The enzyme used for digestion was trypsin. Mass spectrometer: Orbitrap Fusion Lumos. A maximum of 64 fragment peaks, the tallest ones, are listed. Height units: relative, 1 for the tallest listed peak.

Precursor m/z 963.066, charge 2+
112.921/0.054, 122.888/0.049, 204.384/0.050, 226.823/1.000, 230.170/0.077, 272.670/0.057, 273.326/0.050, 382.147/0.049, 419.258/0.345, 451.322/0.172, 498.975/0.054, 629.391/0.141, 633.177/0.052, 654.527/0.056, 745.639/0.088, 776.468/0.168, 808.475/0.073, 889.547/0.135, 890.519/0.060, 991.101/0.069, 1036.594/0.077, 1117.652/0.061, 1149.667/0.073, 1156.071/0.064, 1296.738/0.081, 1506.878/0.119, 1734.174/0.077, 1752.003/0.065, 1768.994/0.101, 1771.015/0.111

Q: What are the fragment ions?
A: 419.258 -> b1+, 451.322 -> y1+, 629.391 -> b3+, 776.468 -> b4+, 808.475 -> y4+, 889.547 -> b5+, 1036.594 -> y6+, 1117.652 -> b7+, 1149.667 -> y7+, 1296.738 -> y8+, 1506.878 -> y10+

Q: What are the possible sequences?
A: (+304.21)-NPLFLLDEIDK(+304.21) 99%

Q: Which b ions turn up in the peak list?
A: b1, b3, b4, b5 and b7.

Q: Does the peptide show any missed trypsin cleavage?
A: The peptide contains none.

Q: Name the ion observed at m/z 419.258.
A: m/z 419.258, ion b1+, the first residue (N), charge 1+.

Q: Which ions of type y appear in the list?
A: y1, y4, y6, y7, y8 and y10.